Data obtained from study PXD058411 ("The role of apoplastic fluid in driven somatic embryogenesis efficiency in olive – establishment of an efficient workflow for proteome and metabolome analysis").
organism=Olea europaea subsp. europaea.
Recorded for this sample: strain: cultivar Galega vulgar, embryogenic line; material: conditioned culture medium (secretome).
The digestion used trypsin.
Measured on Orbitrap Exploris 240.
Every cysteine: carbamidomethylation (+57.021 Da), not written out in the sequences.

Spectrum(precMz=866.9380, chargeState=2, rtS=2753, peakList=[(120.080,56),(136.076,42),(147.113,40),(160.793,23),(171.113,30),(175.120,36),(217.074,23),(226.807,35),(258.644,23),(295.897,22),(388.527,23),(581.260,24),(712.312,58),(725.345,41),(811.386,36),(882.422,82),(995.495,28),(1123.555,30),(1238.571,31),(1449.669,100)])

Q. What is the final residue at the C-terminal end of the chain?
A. Residue: arginine (R).

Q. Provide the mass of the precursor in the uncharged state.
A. 1731.861 Da, which is the difference m/z − 1.00728 multiplied by 2.

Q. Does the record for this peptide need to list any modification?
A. No modification to report.

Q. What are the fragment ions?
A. immonium F (120.080), b2 (171.113), y1 (175.120), y5 (581.260), y6 (712.312), y13++ (725.345), y7 (811.386), y8 (882.422), y9 (995.495), y10 (1123.555), y11 (1238.571), y13 (1449.669)

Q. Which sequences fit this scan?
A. VAIPNDQLAVMGSFDR 0.99